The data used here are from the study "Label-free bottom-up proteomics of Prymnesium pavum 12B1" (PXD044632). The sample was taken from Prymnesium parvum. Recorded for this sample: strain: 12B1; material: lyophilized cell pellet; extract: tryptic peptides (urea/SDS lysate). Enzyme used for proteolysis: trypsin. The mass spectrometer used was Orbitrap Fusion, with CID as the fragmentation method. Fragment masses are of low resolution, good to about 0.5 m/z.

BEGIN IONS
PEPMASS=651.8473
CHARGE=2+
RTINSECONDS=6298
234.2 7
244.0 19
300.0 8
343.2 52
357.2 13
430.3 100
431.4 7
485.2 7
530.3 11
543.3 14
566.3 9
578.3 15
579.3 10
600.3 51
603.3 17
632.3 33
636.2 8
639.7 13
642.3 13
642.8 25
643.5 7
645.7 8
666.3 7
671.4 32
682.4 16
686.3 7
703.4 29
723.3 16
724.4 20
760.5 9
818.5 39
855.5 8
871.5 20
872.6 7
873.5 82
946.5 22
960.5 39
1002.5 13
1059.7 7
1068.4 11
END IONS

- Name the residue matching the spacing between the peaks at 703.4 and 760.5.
  The gap equals 57.1 and corresponds to glycine (G), which has a residue mass of 57.0.

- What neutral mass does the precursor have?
  Take the m/z, subtract 1.00728, multiply what remains by 2, and you get 1301.680 Da.

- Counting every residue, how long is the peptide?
  Peptide length = 12 residues.

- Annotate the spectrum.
  343.2 = y3+ +PAR, 430.3 = y4+ +S, 543.3 = y5+ +L, 600.3 = y6+ +G, 671.4 = y7+ +A, 818.5 = y8+ +F, 946.5 = y9+ +Q, 1059.7 = y10+ +L, 530.3 = y10++, 244.0 = b2+ +GW, 357.2 = b3+ +L, 485.2 = b4+ +Q, 632.3 = b5+ +F, 703.4 = b6+ +A, 760.5 = b7+ +G, 873.5 = b8+ +L, 960.5 = b9+ +S, 686.3 = b6-NH3+, 855.5 = b8-H2O+, 642.8 = parent-H2O++, 431.4 = y4+ 13C

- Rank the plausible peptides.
  GWLQFAGLSPAR (0.99)

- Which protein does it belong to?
  SUI1 domain-containing protein (AB1Y20_000443, A0AB34K853), residues 450 to 461.

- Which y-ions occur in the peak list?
  y3, y4, y5, y6, y7, y8, y9 and y10.